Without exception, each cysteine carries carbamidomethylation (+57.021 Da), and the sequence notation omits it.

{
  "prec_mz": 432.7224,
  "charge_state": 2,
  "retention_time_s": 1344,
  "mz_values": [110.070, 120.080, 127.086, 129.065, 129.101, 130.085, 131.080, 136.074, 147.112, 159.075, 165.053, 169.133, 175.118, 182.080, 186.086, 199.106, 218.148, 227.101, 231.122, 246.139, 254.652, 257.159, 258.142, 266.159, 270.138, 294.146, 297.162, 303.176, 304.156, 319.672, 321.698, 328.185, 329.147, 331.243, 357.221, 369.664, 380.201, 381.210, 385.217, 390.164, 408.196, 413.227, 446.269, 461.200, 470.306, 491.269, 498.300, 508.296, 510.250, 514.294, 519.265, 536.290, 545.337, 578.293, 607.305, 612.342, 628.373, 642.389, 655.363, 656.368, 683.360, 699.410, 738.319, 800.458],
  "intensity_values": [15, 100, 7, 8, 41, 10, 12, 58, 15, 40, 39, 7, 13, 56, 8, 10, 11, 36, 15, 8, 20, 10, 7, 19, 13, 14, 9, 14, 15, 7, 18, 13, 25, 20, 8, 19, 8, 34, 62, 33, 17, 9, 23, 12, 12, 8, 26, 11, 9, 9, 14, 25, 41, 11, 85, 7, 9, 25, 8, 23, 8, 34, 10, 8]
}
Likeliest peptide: TGVPEYAK 99%
Mods: none; Precursor mass error: -10.0 ppm; Matched intensity: 29%; Bonds covered: 6 of 7; Taxon: Flavobacterium johnsoniae; Residues the ladder does not order: T1-G2
Peak assignments: y1+ (147.11), y2+ (218.15), y3+ (381.21), y4+ (510.25), y5+ (607.31), y5++ (304.16), b2+ (159.08), b3+ (258.14), y1-H2O+ (129.10), y1-NH3+ (130.09), a2+ (131.08), internal PEY (390.16), internal PEYA (461.20), imm. Y (136.07)

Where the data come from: Source organism: Flavobacterium johnsoniae UW101. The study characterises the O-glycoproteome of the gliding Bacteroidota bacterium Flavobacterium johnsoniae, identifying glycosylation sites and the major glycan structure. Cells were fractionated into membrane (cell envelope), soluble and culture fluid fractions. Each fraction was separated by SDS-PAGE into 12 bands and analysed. Protease used: trypsin. Measured on Orbitrap Fusion Lumos.